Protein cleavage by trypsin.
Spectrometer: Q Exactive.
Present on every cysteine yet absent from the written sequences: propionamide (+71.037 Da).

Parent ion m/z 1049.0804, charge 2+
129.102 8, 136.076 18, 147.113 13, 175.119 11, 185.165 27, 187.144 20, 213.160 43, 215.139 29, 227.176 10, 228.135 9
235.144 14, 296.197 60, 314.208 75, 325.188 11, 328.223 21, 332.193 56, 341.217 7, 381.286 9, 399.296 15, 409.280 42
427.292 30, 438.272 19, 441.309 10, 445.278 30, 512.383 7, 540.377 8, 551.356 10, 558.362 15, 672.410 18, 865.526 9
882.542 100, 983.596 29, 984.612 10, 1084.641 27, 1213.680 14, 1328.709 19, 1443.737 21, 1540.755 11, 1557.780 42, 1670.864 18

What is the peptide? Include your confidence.
LVTLLNDDETTPLNLIGQK (prob. 0.99)

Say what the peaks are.
147.113 is y1 | 332.193 is y3 | 445.278 is y4 | 558.362 is y5 | 672.410 is y6 | 882.542 is y8 | 983.596 is y9 | 1084.641 is y10 | 1213.680 is y11 | 1328.709 is y12 | 1443.737 is y13 | 1557.780 is y14 | 1670.864 is y15 | 213.160 is b2 | 314.208 is b3 | 427.292 is b4 | 540.377 is b5 | 129.102 is y1-H2O | 1540.755 is y14-NH3 | 296.197 is b3-H2O | 409.280 is b4-H2O | 185.165 is a2 | 399.296 is a4 | 512.383 is a5 | 187.144 is internal TL-CO | 215.139 is internal TL | 227.176 is internal LL | 228.135 is internal LN | 325.188 is internal PLN | 328.223 is internal TLL | 341.217 is internal LLN | 438.272 is internal PLNL | 551.356 is internal PLNLI

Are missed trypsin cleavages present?
None.